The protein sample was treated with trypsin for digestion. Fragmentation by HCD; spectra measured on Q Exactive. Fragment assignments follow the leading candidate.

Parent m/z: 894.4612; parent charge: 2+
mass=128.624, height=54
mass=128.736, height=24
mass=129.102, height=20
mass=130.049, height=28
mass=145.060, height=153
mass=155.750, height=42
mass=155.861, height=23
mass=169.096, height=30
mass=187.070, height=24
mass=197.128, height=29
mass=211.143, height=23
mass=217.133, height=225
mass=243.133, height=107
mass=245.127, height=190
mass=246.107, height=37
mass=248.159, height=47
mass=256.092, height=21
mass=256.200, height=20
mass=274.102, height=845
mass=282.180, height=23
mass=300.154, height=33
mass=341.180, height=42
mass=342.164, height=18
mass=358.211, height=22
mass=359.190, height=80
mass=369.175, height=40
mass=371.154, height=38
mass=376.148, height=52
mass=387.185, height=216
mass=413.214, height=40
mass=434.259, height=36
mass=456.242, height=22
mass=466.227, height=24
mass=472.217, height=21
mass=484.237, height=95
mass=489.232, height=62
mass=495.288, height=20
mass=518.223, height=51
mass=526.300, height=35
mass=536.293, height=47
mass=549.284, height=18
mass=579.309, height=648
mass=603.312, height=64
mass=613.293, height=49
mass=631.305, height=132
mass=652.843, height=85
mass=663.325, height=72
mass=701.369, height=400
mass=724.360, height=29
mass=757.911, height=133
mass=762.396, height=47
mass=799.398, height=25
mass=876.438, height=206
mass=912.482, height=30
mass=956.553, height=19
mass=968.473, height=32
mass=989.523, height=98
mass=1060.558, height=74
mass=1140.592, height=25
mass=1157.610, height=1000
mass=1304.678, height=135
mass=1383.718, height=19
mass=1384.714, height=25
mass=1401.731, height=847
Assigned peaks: 248.159 is y2, 434.259 is y4, 549.284 is y5, 663.325 is y6, 762.396 is y7, 876.438 is y8, 989.523 is y9, 1060.558 is y10, 1157.610 is y11, 579.309 is y11(2+), 1304.678 is y12, 652.843 is y12(2+), 1401.731 is y13, 701.369 is y13(2+), 757.911 is y14(2+), 145.060 is b2, 274.102 is b3, 387.185 is b4, 484.237 is b5, 631.305 is b6, 799.398 is b8, 912.482 is b9, 129.102 is y1-H2O, 1140.592 is y11-NH3, 1383.718 is y13-H2O, 1384.714 is y13-NH3, 256.092 is b3-H2O, 369.175 is b4-H2O, 466.227 is b5-H2O, 613.293 is b6-H2O, 246.107 is a3, 359.190 is a4, 456.242 is a5, 603.312 is a6, 169.096 is int(PA), 187.070 is int(GE), 211.143 is int(LP), 217.133 is int(PF-CO), 243.133 is int(EL), 245.127 is int(PF), 282.180 is int(PAI), 300.154 is int(GEL), 358.211 is int(LPF), 413.214 is int(PFPA), 495.288 is int(PAINV), 526.300 is int(PFPAI)
Peptide: SGELPFPAINVNDSVTK
Reliability: very strong, 99%
Modified residues: none; Elemental formula: C79H126N20O27; Theoretical neutral mass: 1786.9101 Da; Precursor mass error: -1.3 ppm; Intensity explained: 91%; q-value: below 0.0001; Observed mass: 1786.908 Da; Order not shown by the fragments: S1-G2, S14-V15, T16-K17